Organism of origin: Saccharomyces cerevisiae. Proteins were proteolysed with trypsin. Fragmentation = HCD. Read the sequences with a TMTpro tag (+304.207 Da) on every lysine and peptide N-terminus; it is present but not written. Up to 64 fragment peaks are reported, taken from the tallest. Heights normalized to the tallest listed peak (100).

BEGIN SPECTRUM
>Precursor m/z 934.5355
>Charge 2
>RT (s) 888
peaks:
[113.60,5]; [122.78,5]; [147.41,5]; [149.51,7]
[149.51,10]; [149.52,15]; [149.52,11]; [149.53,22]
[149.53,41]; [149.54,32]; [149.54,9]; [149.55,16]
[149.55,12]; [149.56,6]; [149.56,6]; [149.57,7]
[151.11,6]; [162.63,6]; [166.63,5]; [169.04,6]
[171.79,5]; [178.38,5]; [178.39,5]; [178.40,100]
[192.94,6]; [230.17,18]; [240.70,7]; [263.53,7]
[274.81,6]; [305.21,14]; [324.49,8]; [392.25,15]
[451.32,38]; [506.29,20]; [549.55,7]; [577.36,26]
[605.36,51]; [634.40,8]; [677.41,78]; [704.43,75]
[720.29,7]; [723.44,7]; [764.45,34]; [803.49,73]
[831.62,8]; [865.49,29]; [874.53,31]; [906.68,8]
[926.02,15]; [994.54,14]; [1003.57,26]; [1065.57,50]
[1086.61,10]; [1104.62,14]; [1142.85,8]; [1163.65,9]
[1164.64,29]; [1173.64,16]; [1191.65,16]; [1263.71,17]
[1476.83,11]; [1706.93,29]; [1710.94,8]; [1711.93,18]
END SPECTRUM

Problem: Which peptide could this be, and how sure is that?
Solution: SNVVVAETSPEK (very strong)

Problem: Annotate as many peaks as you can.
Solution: tag ion at 305.21; b1 at 392.25; y1 at 451.32; b2 at 506.29; a3 at 577.36; b3 at 605.36; y3 at 677.41; b4 at 704.43; y4 at 764.45; b5 at 803.49; y5 at 865.49; b6 at 874.53; p-NH3²⁺ at 926.02; y6 at 994.54; b7 at 1003.57; y7 at 1065.57; b8-H2O at 1086.61; b8 at 1104.62; y8 at 1164.64; b9-H2O at 1173.64; b9 at 1191.65; y9 at 1263.71; y11 at 1476.83

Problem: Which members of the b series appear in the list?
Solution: b1, b2, b3, b4, b5, b6, b7, b8 and b9.

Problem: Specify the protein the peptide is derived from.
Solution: Nucleoporin NUP60 (NUP60, P39705), residues 374 to 385.

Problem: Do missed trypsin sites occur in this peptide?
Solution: Count: 0.